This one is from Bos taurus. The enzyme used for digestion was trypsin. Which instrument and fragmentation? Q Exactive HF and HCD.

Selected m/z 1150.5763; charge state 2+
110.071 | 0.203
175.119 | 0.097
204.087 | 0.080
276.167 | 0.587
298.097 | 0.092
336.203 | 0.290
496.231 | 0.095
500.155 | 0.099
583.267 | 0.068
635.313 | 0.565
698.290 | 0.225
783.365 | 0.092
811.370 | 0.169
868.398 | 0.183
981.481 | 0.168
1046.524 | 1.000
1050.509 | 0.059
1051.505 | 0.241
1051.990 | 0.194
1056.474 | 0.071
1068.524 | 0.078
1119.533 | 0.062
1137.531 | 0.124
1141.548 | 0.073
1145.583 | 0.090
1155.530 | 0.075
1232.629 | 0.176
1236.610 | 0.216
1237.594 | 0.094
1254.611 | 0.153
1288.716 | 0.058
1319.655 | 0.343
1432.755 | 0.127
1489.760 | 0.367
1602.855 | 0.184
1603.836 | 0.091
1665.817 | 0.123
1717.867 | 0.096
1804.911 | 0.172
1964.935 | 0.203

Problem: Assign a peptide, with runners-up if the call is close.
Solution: VVHC[+57.0215]SDLGLSSVPSNIPFDTR
Chance of being right: 99%

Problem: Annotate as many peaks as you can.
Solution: 1046.524 -> y9, 276.167 -> y2, 635.313 -> y5, 1489.760 -> y14, 1319.655 -> y12, 336.203 -> b3, 1051.505 -> y19++, 698.290 -> b6, 1236.610 -> b12-H2O, 1964.935 -> y18, 110.071 -> imm(H), 1602.855 -> y15, 868.398 -> b8, 1232.629 -> y11, 1804.911 -> y17, 811.370 -> b7, 981.481 -> b9, 1254.611 -> b12, 1432.755 -> y13, 1137.531 -> b11-H2O, 1665.817 -> b16, 500.155 -> int HC[+57.0215]SD, 175.119 -> y1, 1717.867 -> y16, 496.231 -> b4, 298.097 -> int HC[+57.0215], 1145.583 -> y10, 1068.524 -> b10, 1155.530 -> b11, 1141.548 -> p-H2O++, 583.267 -> b5, 1050.509 -> b10-H2O

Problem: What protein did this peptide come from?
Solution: Asporin (ASPN, Q3ZBN5), residues 75 to 95.

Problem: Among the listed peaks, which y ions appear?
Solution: y1, y2, y5, y9, y10, y11, y12, y13, y14, y15, y16, y17, y18 and y19.